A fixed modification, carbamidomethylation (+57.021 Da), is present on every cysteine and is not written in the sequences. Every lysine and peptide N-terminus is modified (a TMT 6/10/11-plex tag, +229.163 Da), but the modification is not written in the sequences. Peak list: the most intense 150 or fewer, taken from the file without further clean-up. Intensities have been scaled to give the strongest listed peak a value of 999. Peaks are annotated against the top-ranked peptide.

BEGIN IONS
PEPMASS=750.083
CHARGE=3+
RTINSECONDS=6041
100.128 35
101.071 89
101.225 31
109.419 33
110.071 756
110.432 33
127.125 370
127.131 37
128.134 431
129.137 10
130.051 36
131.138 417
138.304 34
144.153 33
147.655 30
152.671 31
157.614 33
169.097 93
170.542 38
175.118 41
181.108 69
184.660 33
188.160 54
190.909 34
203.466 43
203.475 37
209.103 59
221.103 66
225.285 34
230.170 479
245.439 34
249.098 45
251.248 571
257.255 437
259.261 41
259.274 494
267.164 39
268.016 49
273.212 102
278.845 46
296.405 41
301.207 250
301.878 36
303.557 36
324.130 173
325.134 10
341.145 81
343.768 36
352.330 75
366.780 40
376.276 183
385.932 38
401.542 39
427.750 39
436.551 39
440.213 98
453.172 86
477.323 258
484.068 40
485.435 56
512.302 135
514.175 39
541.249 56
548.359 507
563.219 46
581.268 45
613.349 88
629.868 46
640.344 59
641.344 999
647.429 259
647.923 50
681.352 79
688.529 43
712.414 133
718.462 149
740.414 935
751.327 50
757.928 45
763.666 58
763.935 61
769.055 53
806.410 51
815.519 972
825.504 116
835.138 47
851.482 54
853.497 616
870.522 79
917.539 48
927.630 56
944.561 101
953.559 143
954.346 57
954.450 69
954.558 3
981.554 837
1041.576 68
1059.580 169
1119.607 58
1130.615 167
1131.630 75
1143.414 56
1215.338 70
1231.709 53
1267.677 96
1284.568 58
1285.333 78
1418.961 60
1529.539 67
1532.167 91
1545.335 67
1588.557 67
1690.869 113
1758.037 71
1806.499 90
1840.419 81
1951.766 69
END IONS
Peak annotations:
- 376.276: y_1 +K
- 477.323: y_2 +T
- 548.359: y_3 +A
- 647.429: y_4 +V
- 718.462: y_5 +A
- 815.519: y_6 +P
- 944.561: y_7 +E
- 1059.580: y_8 +D
- 1130.615: y_9 +A
- 1267.677: y_10 +H
- 301.207: b_1 +A
- 512.302: b_3 +PN
- 641.344: b_4 +E
- 740.414: b_5 +V
- 853.497: b_6 +L
- 981.554: b_7 +Q
- 1041.576: y_8-H2O
- 273.212: a_1
- 613.349: a_4
- 712.414: a_5
- 825.504: a_6
- 953.559: a_7
- 169.097: internal PA
- 181.108: internal HA-CO
- 209.103: internal HA
- 324.130: internal HAD
- 341.145: internal PNE
- 440.213: internal PNEV
- 453.172: internal HADE
- 681.352: internal PNEVLQ
- 101.071: immonium Q
- 110.071: immonium H
- 230.170: tag ion
- 127.125: tag reporter
- 127.131: tag reporter
- 128.134: tag reporter
- 129.137: tag reporter
- 131.138: tag reporter
- 325.134: internal HAD M+1
- 954.558: a_7 M+1
Interpretation: APNEVLQHADEPAVATK
Reliability: 99%
Chemical formula: C93[13C]8H164N24[15N]2O31
Theoretical neutral mass: 2247.2265 Da
Cleavages seen: 15 of 16
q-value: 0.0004
Protein match: Myosin VI (MGAL_10B023042, A0A8B6H0Z6)
Residues: 1118-1134
Taxon: Mytilus galloprovincialis
Order not shown by the fragments: P2-N3

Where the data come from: Origin (species): Mytilus galloprovincialis. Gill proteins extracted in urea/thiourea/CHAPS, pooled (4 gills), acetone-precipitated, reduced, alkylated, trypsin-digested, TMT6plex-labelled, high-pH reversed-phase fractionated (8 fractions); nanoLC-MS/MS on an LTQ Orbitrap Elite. The sample: run type: fraction series; material: gills; mixed conditions: control, solvent control (acetone) and TDCPP 10 µg/L at 7 and 28 days; extract: high pH reversed-phase peptide fraction; fraction: fraction 3. The peptides result from digestion with trypsin. The instrument was LTQ Orbitrap Elite.